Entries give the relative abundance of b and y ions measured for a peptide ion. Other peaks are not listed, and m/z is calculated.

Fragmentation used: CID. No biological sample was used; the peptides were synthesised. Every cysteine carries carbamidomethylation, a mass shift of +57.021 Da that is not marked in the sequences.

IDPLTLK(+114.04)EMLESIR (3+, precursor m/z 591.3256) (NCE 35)
> peak_mz 229.118 rel_int 1200 id b2
> peak_mz 288.203 rel_int 100 id y2
> peak_mz 309.184 rel_int 100 id y5(2+)
> peak_mz 326.171 rel_int 100 id b3
> peak_mz 375.235 rel_int 600 id y3
> peak_mz 439.255 rel_int 200 id b4
> peak_mz 504.278 rel_int 1200 id y4
> peak_mz 512.787 rel_int 200 id b8(2+)
> peak_mz 540.303 rel_int 500 id b5
> peak_mz 560.295 rel_int 400 id y8(2+)
> peak_mz 578.308 rel_int 300 id b9(2+)
> peak_mz 616.837 rel_int 700 id y9(2+)
> peak_mz 617.362 rel_int 1200 id y5
> peak_mz 653.387 rel_int 400 id b6
> peak_mz 667.361 rel_int 700 id y10(2+)
> peak_mz 699.371 rel_int 100 id b11(2+)
> peak_mz 723.903 rel_int 300 id y11(2+)
> peak_mz 748.402 rel_int 200 id y6
> peak_mz 772.429 rel_int 9999 id y12(2+)
> peak_mz 829.943 rel_int 1100 id y13(2+)
> peak_mz 877.445 rel_int 200 id y7

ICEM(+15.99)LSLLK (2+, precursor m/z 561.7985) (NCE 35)
> peak_mz 260.197 rel_int 500 id y2
> peak_mz 274.122 rel_int 2199 id b2
> peak_mz 373.281 rel_int 700 id y3
> peak_mz 403.165 rel_int 400 id b3
> peak_mz 460.313 rel_int 1700 id y4
> peak_mz 505.256 rel_int 4899 id y8(2+)
> peak_mz 550.200 rel_int 1000 id b4
> peak_mz 573.397 rel_int 800 id y5
> peak_mz 663.284 rel_int 600 id b5
> peak_mz 720.432 rel_int 1600 id y6
> peak_mz 750.316 rel_int 200 id b6
> peak_mz 849.475 rel_int 9999 id y7
> peak_mz 863.400 rel_int 700 id b7
> peak_mz 976.484 rel_int 1000 id b8
> peak_mz 1009.506 rel_int 1999 id y8

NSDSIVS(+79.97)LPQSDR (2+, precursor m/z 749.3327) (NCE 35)
> peak_mz 290.146 rel_int 200 id y2
> peak_mz 317.109 rel_int 500 id b3
> peak_mz 358.190 rel_int 100 id y6(2+)
> peak_mz 377.178 rel_int 600 id y3
> peak_mz 404.141 rel_int 600 id b4
> peak_mz 441.689 rel_int 200 id y7(2+)
> peak_mz 491.224 rel_int 500 id y8(2+)
> peak_mz 505.237 rel_int 500 id y4
> peak_mz 517.225 rel_int 800 id b5
> peak_mz 547.766 rel_int 200 id y9(2+)
> peak_mz 591.282 rel_int 500 id y10(2+)
> peak_mz 602.289 rel_int 9999 id y5
> peak_mz 616.294 rel_int 1700 id b6
> peak_mz 648.795 rel_int 500 id y11(2+)
> peak_mz 692.311 rel_int 1000 id y12(2+)
> peak_mz 715.373 rel_int 1200 id y6
> peak_mz 882.372 rel_int 5097 id y7
> peak_mz 896.376 rel_int 900 id b8
> peak_mz 981.440 rel_int 3100 id y8
> peak_mz 1094.524 rel_int 300 id y9
> peak_mz 1121.487 rel_int 200 id b10
> peak_mz 1181.556 rel_int 800 id y10

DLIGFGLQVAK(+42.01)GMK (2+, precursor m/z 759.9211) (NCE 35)
> peak_mz 229.118 rel_int 800 id b2
> peak_mz 278.153 rel_int 400 id y2
> peak_mz 335.175 rel_int 4699 id y3
> peak_mz 342.202 rel_int 700 id b3
> peak_mz 399.224 rel_int 1000 id b4
> peak_mz 505.280 rel_int 5497 id y4
> peak_mz 546.292 rel_int 2900 id b5
> peak_mz 560.813 rel_int 800 id y10(2+)
> peak_mz 576.317 rel_int 4699 id y5
> peak_mz 589.324 rel_int 2400 id y11(2+)
> peak_mz 592.837 rel_int 300 id b11(2+)
> peak_mz 603.314 rel_int 1100 id b6
> peak_mz 621.348 rel_int 100 id b12(2+)
> peak_mz 645.866 rel_int 5600 id y12(2+)
> peak_mz 675.386 rel_int 4299 id y6
> peak_mz 686.868 rel_int 500 id b13(2+)
> peak_mz 702.408 rel_int 200 id y13(2+)
> peak_mz 716.398 rel_int 3300 id b7
> peak_mz 803.444 rel_int 4399 id y7
> peak_mz 844.456 rel_int 1800 id b8
> peak_mz 916.528 rel_int 1700 id y8
> peak_mz 943.525 rel_int 3798 id b9
> peak_mz 973.550 rel_int 9198 id y9
> peak_mz 1014.562 rel_int 3899 id b10
> peak_mz 1120.618 rel_int 2600 id y10
> peak_mz 1177.640 rel_int 7699 id y11
> peak_mz 1184.667 rel_int 6401 id b11
> peak_mz 1241.689 rel_int 500 id b12
> peak_mz 1290.724 rel_int 500 id y12
> peak_mz 1372.729 rel_int 9999 id b13

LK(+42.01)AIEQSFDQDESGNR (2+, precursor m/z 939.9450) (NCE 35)
> peak_mz 284.197 rel_int 600 id b2
> peak_mz 289.162 rel_int 100 id y2
> peak_mz 346.183 rel_int 800 id y3
> peak_mz 355.234 rel_int 2500 id b3
> peak_mz 433.215 rel_int 3100 id y4
> peak_mz 460.689 rel_int 600 id y8(2+)
> peak_mz 468.318 rel_int 2900 id b4
> peak_mz 480.263 rel_int 600 id b8(2+)
> peak_mz 534.223 rel_int 500 id y9(2+)
> peak_mz 537.777 rel_int 600 id b9(2+)
> peak_mz 562.258 rel_int 6000 id y5
> peak_mz 577.739 rel_int 600 id y10(2+)
> peak_mz 597.361 rel_int 1800 id b5
> peak_mz 601.806 rel_int 700 id b10(2+)
> peak_mz 641.768 rel_int 600 id y11(2+)
> peak_mz 659.320 rel_int 700 id b11(2+)
> peak_mz 677.285 rel_int 3501 id y6
> peak_mz 706.290 rel_int 1000 id y12(2+)
> peak_mz 723.841 rel_int 800 id b12(2+)
> peak_mz 725.419 rel_int 1400 id b6
> peak_mz 762.832 rel_int 300 id y13(2+)
> peak_mz 767.357 rel_int 600 id b13(2+)
> peak_mz 795.868 rel_int 800 id b14(2+)
> peak_mz 798.350 rel_int 1800 id y14(2+)
> peak_mz 805.344 rel_int 9999 id y7
> peak_mz 812.451 rel_int 1200 id b7
> peak_mz 852.889 rel_int 1200 id b15(2+)
> peak_mz 883.403 rel_int 900 id y15(2+)
> peak_mz 920.370 rel_int 8300 id y8
> peak_mz 959.520 rel_int 1200 id b8
> peak_mz 1067.439 rel_int 4699 id y9
> peak_mz 1074.547 rel_int 7001 id b9
> peak_mz 1154.471 rel_int 9599 id y10
> peak_mz 1202.605 rel_int 900 id b10
> peak_mz 1282.529 rel_int 5000 id y11
> peak_mz 1317.632 rel_int 4699 id b11
> peak_mz 1411.572 rel_int 8398 id y12
> peak_mz 1446.675 rel_int 1700 id b12
> peak_mz 1524.656 rel_int 3501 id y13
> peak_mz 1533.707 rel_int 700 id b13
> peak_mz 1590.728 rel_int 100 id b14
> peak_mz 1595.693 rel_int 2500 id y14
> peak_mz 1704.771 rel_int 800 id b15

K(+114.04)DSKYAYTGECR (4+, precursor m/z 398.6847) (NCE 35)
> peak_mz 168.078 rel_int 500 id y2(2+)
> peak_mz 175.119 rel_int 700 id y1
> peak_mz 223.106 rel_int 1600 id b3(2+)
> peak_mz 232.600 rel_int 600 id y3(2+)
> peak_mz 246.126 rel_int 100 id b5(3+)
> peak_mz 261.110 rel_int 3000 id y4(2+)
> peak_mz 269.805 rel_int 500 id b6(3+)
> peak_mz 287.153 rel_int 1600 id b4(2+)
> peak_mz 311.634 rel_int 4499 id y5(2+)
> peak_mz 324.159 rel_int 1899 id b7(3+)
> peak_mz 335.150 rel_int 7299 id y2
> peak_mz 358.172 rel_int 6801 id b2
> peak_mz 368.685 rel_int 2199 id b5(2+)
> peak_mz 376.849 rel_int 2600 id b9(3+)
> peak_mz 383.178 rel_int 3000 id y9(3+)
> peak_mz 393.166 rel_int 200 id y6(2+)
> peak_mz 404.203 rel_int 3601 id b6(2+)
> peak_mz 412.189 rel_int 100 id y10(3+)
> peak_mz 419.863 rel_int 6699 id b10(3+)
> peak_mz 428.685 rel_int 900 id y7(2+)
> peak_mz 445.204 rel_int 400 id b3
> peak_mz 450.531 rel_int 700 id y11(3+)
> peak_mz 464.192 rel_int 4799 id y3
> peak_mz 473.207 rel_int 700 id b11(3+)
> peak_mz 485.735 rel_int 9999 id b7(2+)
> peak_mz 510.216 rel_int 1600 id y8(2+)
> peak_mz 521.214 rel_int 8100 id y4
> peak_mz 536.259 rel_int 2199 id b8(2+)
> peak_mz 564.770 rel_int 2500 id b9(2+)
> peak_mz 573.299 rel_int 300 id b4
> peak_mz 574.264 rel_int 200 id y9(2+)
> peak_mz 617.780 rel_int 100 id y10(2+)
> peak_mz 622.261 rel_int 1700 id y5
> peak_mz 629.291 rel_int 300 id b10(2+)
> peak_mz 736.362 rel_int 200 id b5
> peak_mz 785.325 rel_int 100 id y6
> peak_mz 807.400 rel_int 200 id b6